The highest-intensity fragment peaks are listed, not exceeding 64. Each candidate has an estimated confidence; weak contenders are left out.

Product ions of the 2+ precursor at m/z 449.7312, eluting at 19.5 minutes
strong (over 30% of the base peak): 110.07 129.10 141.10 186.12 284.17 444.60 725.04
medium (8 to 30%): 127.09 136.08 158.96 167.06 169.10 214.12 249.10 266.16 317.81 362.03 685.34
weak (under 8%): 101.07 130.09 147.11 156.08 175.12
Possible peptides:
1. NVSWQHK (very likely)
Modified residues: none | Elemental formula: C40H59N13O11 | Mass error: +2.4 ppm | Explained intensity: 52% | Backbone bonds with an ion: 3 of 6 | Neutral mass: 897.448 Da
Fragment ions: 147.11 y1+ | 284.17 y2+ | 685.34 y5+ | 214.12 b2+ | 129.10 y1-H2O+ | 130.09 y1-NH3+ | 266.16 y2-H2O+ | 186.12 a2+ | 110.07 Imm-H

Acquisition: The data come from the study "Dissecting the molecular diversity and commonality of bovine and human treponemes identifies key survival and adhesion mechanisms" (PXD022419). The sample: material: cell pellet. The proteins were cleaved with trypsin. These spectra were measured on Q Exactive.